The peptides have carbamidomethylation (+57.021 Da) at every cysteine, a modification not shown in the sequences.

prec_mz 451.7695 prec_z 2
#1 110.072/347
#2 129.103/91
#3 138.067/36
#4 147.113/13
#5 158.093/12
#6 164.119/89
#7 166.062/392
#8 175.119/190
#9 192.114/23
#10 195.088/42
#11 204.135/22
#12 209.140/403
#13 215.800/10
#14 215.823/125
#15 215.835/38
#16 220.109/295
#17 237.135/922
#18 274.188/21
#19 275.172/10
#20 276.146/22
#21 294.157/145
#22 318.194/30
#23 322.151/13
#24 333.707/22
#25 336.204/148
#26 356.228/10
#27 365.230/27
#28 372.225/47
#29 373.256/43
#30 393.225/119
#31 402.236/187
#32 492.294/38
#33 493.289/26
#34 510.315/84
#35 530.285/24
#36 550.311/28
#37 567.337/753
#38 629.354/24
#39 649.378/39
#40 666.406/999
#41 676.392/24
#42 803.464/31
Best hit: VHVGHVVR, probability 0.99
Monoisotopic mass: 901.5246 Da
Precursor error: -0.2 ppm
Cleavages seen: 7 of 7
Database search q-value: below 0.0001
Interpreted peaks: 175.119 [y1], 274.188 [y2], 373.256 [y3], 510.315 [y4], 567.337 [y5], 666.406 [y6], 333.707 [y6(2+)], 803.464 [y7], 402.236 [y7(2+)], 237.135 [b2], 336.204 [b3], 393.225 [b4], 530.285 [b5], 629.354 [b6], 158.093 [y1-NH3], 356.228 [y3-NH3], 493.289 [y4-NH3], 550.311 [y5-NH3], 649.378 [y6-NH3], 318.194 [b3-H2O], 209.140 [a2], 365.230 [a4], 195.088 [int. GH], 294.157 [int. HVG], 110.072 [immonium H]

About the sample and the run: Recorded for this sample: material: SDS-PAGE gel band of immunoprecipitate; treatment: immunoprecipitation with monoclonal antibody; extract: antibody pull-down, in-gel digest. Proteins were proteolysed with trypsin. The technique used to fragment the peptides was HCD.